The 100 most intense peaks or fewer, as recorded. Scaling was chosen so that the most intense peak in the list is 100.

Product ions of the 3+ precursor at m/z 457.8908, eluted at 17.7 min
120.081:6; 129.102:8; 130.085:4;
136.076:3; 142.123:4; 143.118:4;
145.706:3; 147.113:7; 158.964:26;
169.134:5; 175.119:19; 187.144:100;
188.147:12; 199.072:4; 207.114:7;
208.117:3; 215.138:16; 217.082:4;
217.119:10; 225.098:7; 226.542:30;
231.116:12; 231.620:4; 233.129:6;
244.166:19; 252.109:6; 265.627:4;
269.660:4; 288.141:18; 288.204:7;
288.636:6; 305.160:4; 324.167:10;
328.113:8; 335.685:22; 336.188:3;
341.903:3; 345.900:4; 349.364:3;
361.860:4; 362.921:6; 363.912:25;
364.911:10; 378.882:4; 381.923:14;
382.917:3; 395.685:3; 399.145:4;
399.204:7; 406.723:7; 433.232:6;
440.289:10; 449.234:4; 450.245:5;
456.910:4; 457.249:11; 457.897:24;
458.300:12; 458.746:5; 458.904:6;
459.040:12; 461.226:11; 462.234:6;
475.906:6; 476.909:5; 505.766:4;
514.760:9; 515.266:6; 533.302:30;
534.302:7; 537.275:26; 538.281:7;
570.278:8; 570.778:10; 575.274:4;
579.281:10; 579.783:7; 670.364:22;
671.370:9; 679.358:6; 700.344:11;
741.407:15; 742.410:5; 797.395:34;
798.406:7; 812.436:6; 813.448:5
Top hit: HSVHNPYSQFR
Confidence in the match: 99%
Next best: -
Mods: none; Formula: C61H86N20O17; Mass error: +1.9 ppm; Share of listed intensity explained: 23%; Bond coverage: 8 of 10; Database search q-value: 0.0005; Protein match: Thiolase-like protein (FOMPIDRAFT_1124121, S8E890); Neutral mass: 1370.651 Da; Order not shown by the fragments: H1-S2, Q9-F10
Fragment assignments:
| m/z | ion |
|---|---|
| 175.119 | y1+ |
| 450.245 | y3+ |
| 537.275 | y4+ |
| 700.344 | y5+ |
| 797.395 | y6+ |
| 399.204 | y6++ |
| 225.098 | b2+ |
| 324.167 | b3+ |
| 461.226 | b4+ |
| 231.116 | b4++ |
| 575.274 | b5+ |
| 288.141 | b5++ |
| 305.160 | y2-NH3+ |
| 433.232 | a4+ |
| 120.081 | immonium F |
| 136.076 | immonium Y |
| 231.620 | b4++ 13C |
| 538.281 | y4+ 13C |
| 798.406 | y6+ 13C |

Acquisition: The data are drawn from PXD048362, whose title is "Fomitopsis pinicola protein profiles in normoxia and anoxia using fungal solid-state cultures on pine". The sample is from Fomitopsis pinicola. Protease used: trypsin. Spectra were acquired on Orbitrap Exploris 480.